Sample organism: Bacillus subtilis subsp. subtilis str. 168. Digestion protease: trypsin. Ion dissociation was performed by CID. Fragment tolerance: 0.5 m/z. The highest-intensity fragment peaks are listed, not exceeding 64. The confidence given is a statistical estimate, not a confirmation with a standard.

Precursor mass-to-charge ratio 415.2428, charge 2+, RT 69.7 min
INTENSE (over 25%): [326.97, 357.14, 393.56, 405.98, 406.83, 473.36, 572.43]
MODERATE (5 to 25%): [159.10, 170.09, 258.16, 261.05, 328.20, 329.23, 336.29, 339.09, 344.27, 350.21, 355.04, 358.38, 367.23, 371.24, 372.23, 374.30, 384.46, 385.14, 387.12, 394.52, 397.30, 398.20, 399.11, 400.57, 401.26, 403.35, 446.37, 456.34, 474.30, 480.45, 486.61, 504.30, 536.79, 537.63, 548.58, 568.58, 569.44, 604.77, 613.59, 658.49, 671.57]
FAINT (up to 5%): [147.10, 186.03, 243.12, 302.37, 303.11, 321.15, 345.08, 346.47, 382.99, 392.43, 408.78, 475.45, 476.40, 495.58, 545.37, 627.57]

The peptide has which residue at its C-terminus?
Lysine [K].

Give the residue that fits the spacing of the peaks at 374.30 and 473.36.
The gap is 99.06, which matches valine (V), residue mass 99.07.

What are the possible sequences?
[Carbamyl]-DVVVIGGK - very likely

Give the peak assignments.
y6 572.43
y5 473.36
precursor-H2O²⁺ 405.98
b3 357.14
y7 671.57
b2 258.16
b4 456.34
y4 374.30
b5 569.44
y5+i 474.30
y7²⁺ 336.29
a3 329.23
b1 159.10
y1 147.10

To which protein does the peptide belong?
Bacilliredoxin reductase Bdr (bdr, P50736), residues 159 to 166.

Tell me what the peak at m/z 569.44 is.
Peak m/z 569.44 -> b5: the first 5 residues (DVVVI), charge 1+.

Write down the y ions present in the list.
y1, y4, y5, y6 and y7.

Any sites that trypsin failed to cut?
Missed cleavages: none.